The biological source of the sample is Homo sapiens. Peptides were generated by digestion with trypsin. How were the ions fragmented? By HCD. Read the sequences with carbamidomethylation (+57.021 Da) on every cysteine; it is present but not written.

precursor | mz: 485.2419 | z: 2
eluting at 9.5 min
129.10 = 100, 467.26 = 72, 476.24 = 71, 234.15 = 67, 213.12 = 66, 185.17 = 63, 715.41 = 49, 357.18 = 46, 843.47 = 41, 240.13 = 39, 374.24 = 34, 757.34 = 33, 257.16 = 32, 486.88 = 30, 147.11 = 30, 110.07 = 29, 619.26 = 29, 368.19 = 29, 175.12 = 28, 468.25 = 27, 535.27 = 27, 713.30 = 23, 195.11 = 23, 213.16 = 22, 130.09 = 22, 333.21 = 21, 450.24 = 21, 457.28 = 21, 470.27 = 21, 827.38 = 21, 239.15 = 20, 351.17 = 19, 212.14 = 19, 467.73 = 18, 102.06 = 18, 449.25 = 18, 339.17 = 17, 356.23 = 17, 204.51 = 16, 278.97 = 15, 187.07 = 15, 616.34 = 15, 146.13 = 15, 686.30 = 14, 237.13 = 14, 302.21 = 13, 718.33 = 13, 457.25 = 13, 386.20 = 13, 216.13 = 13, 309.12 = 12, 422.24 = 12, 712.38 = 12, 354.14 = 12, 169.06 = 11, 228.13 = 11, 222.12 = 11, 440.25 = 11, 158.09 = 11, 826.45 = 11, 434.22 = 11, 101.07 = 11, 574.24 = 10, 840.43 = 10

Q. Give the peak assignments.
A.
m/z 147.11: y(1) +K
m/z 234.15: y(2) +S
m/z 333.21: y(3) +V
m/z 470.27: y(4) +H
m/z 712.38: y(6) +NQ
m/z 840.43: y(8) +GA
m/z 187.07: b(2) +EG
m/z 129.10: y(1)-H2O
m/z 130.09: y(1)-NH3
m/z 216.13: y(2)-H2O
m/z 169.06: b(2)-H2O
m/z 354.14: b(4)-H2O
m/z 619.26: b(6)-H2O
m/z 718.33: b(7)-H2O
m/z 102.06: a(1)
m/z 476.24: precursor-H2O²⁺
m/z 101.07: Imm-Q
m/z 110.07: Imm-H

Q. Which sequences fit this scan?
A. EGANQHVSK
Estimated confidence: very strong, 99%

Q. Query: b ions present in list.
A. b2.

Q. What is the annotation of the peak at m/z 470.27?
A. The identity of the m/z 470.27 peak is y(4): the last 4 residues (HVSK), charge 1+.

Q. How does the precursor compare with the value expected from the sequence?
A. Against the calculated m/z of 485.2411, the error is +1.7 ppm.